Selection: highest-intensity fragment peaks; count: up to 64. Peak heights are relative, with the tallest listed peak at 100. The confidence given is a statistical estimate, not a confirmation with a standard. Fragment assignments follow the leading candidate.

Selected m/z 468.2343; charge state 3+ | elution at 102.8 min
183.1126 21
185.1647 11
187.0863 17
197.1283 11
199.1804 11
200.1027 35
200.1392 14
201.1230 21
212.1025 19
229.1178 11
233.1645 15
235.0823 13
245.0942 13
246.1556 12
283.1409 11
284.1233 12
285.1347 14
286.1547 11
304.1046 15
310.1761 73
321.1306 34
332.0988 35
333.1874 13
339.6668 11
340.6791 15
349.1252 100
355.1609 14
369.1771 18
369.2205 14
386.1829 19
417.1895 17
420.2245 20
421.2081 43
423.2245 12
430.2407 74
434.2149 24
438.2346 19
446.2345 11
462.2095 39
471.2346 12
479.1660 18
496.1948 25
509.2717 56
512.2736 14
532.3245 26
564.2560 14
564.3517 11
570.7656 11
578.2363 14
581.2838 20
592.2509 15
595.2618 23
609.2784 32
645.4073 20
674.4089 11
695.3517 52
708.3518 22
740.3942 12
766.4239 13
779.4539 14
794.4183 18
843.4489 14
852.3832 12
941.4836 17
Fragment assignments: 310.1761 y2 +YK; 438.2346 y3 +Q; 509.2717 y4 +A; 695.3517 y5 +W; 794.4183 y6 +V; 941.4836 y7 +F; 462.2095 b4; 609.2784 b5 +F; 708.3518 b6 +V; 420.2245 y3-H2O; 421.2081 y3-NH3; 339.6668 y5-NH3++; 592.2509 b5-NH3; 183.1126 a2; 434.2149 a4; 581.2838 a5; 349.1252 N[Ammonia-loss]NH internal; 386.1829 WAQ internal; 496.1948 N[Ammonia-loss]NHF internal
Putative peptide: LN[Ammonia-loss]NHFVWAQYK, probability 35%; LNN[Ammonia-loss]HFVWAQYK, probability 35%

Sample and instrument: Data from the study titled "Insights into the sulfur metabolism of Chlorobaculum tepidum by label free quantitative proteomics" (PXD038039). The sample under study is from Chlorobaculum tepidum TLS. Sample conditions: material: whole cell lysate; time: 20 hours post incubation. The protein sample was treated with trypsin for digestion. Fragmentation: HCD.